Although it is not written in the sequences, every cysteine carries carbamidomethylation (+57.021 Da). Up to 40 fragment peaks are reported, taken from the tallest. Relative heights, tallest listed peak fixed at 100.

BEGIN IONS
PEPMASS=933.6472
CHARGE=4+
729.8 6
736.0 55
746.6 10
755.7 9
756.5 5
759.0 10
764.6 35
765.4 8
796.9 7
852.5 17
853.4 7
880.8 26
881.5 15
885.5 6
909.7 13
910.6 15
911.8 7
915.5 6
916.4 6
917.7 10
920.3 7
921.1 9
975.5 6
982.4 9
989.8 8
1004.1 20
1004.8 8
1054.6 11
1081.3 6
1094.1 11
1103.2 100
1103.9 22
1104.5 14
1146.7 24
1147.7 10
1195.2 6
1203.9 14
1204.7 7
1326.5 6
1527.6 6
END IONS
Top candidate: SEEKYESESEQNSPTGMDGPGVESTKDDGTQQER
Assignment confidence: fairly high, 90%
Molecular formula: C148H231N43O68S | Precursor mass error: -1.7 ppm | Explained intensity: 60% | Backbone bonds with an ion: 10 of 33 | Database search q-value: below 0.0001 | Measured neutral mass: 3730.560 Da | Residues whose order the peaks leave open: S1-E6, S7-E8, S9-Q11, G19-R34
Interpreted peaks: y21+++ at 736.0, b13++ at 764.6, y16++ at 852.5, y17++ at 909.7, y26+++ at 917.7, y18++ at 975.5, b8 at 982.4, y28+++ at 989.8, y19++ at 1004.1, y20++ at 1054.6, y21-H2O++ at 1094.1, y21++ at 1103.2, y22++ at 1146.7, y23++ at 1203.9, b11 at 1326.5, b13 at 1527.6

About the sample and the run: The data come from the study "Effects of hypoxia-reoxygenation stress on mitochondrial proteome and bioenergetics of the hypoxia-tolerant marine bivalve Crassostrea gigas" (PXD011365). The origin of the sample is Magallana gigas. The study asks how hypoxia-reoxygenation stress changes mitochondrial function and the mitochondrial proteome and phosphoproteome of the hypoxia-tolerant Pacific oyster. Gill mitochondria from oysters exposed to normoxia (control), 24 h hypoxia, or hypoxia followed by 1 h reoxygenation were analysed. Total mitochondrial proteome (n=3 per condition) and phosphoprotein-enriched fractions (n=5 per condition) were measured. Sample conditions: material: gill mitochondria; extract: phosphoprotein-enriched mitochondrial proteins. Proteins were digested with trypsin. MS2 resolution: low (0.5 m/z tolerance).